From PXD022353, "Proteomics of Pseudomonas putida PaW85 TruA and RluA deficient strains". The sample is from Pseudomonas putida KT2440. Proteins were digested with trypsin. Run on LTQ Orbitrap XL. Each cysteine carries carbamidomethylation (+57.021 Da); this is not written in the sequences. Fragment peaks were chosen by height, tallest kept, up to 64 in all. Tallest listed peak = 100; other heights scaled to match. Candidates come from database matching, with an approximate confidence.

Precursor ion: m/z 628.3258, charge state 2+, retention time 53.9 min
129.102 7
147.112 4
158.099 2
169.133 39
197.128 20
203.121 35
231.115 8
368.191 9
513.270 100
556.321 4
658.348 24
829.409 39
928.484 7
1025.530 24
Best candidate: MVPVGNPSQAQK (prob. 0.90)
PTMs: none
Elemental formula: C53H90N16O17S
Monoisotopic mass: 1254.6391 Da
Precursor error: -1.6 ppm
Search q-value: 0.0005
Protein match: Metallopeptidase (PP_2238, Q88KQ2)
Position in protein: 449-460
Protein's organism: Pseudomonas putida
Measured neutral mass: 1254.637 Da
Order not fixed by the main ion series: M1-V2, G5-N6, P7-Q11
Explained peaks: y10++ = 513.270 | y8+ = 829.409 | int. VP-CO = 169.133 | a2+ = 203.121 | y10+ = 1025.530 | y6+ = 658.348 | int. VP = 197.128 | int. PVGN = 368.191 | b2+ = 231.115 | y1-H2O+ = 129.102 | y9+ = 928.484 | y1+ = 147.112